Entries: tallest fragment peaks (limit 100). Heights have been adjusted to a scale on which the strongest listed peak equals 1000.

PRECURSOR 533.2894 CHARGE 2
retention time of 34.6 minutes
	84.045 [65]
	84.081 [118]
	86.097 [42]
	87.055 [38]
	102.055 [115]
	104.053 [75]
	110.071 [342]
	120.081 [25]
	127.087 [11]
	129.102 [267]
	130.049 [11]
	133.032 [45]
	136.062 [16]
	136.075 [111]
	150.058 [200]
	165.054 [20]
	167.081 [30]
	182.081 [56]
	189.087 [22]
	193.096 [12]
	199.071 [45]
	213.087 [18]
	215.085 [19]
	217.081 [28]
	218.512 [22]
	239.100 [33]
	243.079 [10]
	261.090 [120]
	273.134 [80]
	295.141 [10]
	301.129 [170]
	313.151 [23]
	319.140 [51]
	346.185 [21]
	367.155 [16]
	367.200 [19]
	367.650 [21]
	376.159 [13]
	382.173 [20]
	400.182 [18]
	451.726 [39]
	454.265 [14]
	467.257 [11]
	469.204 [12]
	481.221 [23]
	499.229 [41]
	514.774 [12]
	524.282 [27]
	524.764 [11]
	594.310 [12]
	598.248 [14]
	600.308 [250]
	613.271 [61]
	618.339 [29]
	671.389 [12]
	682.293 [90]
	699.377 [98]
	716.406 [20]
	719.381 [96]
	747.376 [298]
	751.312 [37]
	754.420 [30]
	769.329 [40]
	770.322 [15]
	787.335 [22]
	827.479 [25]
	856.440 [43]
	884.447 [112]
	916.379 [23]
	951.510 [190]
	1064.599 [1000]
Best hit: RLSQDVKGY
Match probability: 90%
Chemical formula: C46H76N14O15; Mass error: +2.6 ppm; Matched intensity: 17%; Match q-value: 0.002; Source protein: Kinesin-like protein KIF20B (KIF20B, Q96Q89); Species: Homo sapiens; Precursor neutral mass: 1064.564 Da; Residues whose order the peaks leave open: R1-D5
Peak annotations:
84.045 immonium Q-NH3
84.081 immonium K-NH3
86.097 immonium L/I
136.075 immonium Y
182.081 y1
239.100 y2
367.200 y3
524.282 precursor-H2O++
524.764 precursor-NH3++
600.308 b5
699.377 b6
827.479 b7

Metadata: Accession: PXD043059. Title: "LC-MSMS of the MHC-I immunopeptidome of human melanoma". This one is from Homo sapiens. No digest: the peptides were measured without adding a protease. Spectra from orbitrap.